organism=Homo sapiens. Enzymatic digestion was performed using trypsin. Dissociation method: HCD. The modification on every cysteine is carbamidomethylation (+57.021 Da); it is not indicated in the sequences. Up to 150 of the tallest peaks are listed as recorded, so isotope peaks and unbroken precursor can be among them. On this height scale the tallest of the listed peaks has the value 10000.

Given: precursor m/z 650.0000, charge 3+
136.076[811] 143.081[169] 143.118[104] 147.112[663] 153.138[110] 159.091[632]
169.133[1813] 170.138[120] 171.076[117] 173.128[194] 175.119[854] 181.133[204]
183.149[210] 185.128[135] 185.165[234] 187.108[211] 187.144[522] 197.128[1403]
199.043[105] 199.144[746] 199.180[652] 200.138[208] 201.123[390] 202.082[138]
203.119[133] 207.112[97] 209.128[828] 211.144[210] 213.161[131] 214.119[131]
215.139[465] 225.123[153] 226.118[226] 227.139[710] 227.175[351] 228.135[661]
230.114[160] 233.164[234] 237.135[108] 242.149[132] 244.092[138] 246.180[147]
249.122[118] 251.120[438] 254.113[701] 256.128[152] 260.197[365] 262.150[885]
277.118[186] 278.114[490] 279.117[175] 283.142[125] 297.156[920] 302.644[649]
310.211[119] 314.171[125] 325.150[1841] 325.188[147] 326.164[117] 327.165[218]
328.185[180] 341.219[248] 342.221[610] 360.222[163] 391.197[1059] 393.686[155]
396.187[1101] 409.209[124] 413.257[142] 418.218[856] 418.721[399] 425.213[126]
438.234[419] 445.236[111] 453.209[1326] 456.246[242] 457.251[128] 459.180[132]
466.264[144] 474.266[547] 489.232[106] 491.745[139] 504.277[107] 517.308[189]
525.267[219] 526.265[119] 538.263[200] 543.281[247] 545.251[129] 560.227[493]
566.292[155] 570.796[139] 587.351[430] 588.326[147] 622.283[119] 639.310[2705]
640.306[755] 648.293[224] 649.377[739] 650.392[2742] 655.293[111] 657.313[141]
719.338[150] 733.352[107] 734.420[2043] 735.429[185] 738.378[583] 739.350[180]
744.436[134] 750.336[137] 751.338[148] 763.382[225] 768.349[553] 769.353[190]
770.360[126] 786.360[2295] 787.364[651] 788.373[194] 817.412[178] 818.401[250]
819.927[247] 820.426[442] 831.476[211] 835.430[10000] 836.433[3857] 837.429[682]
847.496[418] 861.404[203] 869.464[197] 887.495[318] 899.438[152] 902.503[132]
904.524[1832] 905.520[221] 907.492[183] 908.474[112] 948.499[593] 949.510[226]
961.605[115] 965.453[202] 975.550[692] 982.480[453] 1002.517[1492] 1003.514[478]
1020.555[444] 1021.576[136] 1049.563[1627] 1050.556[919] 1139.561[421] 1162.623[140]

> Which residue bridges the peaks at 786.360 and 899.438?
The two peaks differ by 113.078; this matches leucine or isoleucine (L/I), residue mass 113.084.

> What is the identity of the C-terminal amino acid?
Residue: arginine (R).

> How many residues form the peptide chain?
17 residues in total.

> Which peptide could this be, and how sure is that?
(ac)-LATQSNEITIPVTFESR 90%

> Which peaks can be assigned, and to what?
835.43 = y7; 836.43 = y7 M+1; 639.31 = y5; 786.36 = b7; 169.13 = internal PV-CO; 1049.56 = y9; 197.13 = internal PV; 391.20 = y3; 262.15 = y2; 418.22 = y7++; 175.12 = y1; 209.13 = b2-H2O; 199.14 = a2; 227.14 = b2; 837.43 = y7 M+2; 787.36 = b7 M+1; 948.50 = y8; 738.38 = y6; 768.35 = b7-H2O; 187.14 = internal IT-CO; 215.14 = internal IT; 982.48 = b9-H2O; 438.23 = b4-H2O; 418.72 = y7++ M+1; 201.12 = internal VT; 818.40 = y7-NH3; 543.28 = b5; 456.25 = b4; 949.51 = y8 M+1; 525.27 = b5-H2O; 183.15 = internal IP-CO; 211.14 = internal IP; 538.26 = y4; 173.13 = internal VT-CO; 788.37 = b7 M+2; 769.35 = b7-H2O M+1; 277.12 = internal FE; 328.19 = b3; 817.41 = y7-H2O; 230.11 = internal TQ; 899.44 = b8; 657.31 = b6; 244.09 = internal NE; 202.08 = internal SN; 459.18 = internal QSNE; 457.25 = b4 M+1; 770.36 = b7-H2O M+2; 409.21 = y7-H2O++; 170.14 = internal PV-CO M+1; 310.21 = internal IPV; 526.27 = b5-H2O M+1; 622.28 = y5-NH3; 249.12 = internal TF